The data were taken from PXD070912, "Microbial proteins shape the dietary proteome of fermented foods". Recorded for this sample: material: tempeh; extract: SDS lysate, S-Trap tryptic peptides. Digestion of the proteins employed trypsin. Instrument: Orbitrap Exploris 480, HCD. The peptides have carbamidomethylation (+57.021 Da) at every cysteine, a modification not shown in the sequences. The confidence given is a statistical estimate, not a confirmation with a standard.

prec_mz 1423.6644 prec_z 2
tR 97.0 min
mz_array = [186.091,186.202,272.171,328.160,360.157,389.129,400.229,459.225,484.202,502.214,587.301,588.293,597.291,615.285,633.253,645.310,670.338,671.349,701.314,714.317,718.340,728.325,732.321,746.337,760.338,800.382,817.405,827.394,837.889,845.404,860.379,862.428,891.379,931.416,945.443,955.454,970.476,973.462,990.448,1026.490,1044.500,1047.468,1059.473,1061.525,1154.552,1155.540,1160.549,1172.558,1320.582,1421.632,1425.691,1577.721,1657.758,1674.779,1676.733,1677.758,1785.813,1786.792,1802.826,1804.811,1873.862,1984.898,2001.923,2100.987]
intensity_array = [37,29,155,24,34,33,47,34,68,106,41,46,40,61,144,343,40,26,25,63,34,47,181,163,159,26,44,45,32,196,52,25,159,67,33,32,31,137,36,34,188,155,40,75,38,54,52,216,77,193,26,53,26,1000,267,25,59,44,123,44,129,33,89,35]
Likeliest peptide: ISGEDLMVQAQPGVTCLGVMN(+0.98)GGMQPR, very high
PTMs: deamidation on N21 | Molecular formula: C117H196N34O40S4 | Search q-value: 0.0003 | Measured neutral mass: 2845.314 Da | Residues whose order the peaks leave open: I1-D5, L6-M7, G13-V14, G23-M24, P26-R27
Labelled peaks: y2 at 272.17, y3 at 400.23, y5 at 588.29, y6 at 645.31, y7 at 760.34, y8 at 891.38, y9 at 990.45, y10 at 1047.47, y11 at 1160.55, y12 at 1320.58, y13 at 1421.63, y15 at 1577.72, y16 at 1674.78, y16^2 at 837.89, y17 at 1802.83, y18 at 1873.86, y19 at 2001.92, y20 at 2100.99, b5 at 502.21, b7 at 746.34, b8 at 845.40, b9 at 973.46, b10 at 1044.50, b11 at 1172.56, b14 at 1425.69, y16-17 at 1657.76, y17-17 at 1785.81, y19-17 at 1984.90, b5-18 at 484.20, b6-18 at 597.29, b7-18 at 728.33, b8-18 at 827.39, b9-18 at 955.45, b10-18 at 1026.49, b11-18 at 1154.55, b11-17 at 1155.54, a7 at 718.34, a8 at 817.41, int(QAQ) at 328.16, int(DLM) at 360.16, int(SGED) at 389.13, int(DLMV) at 459.23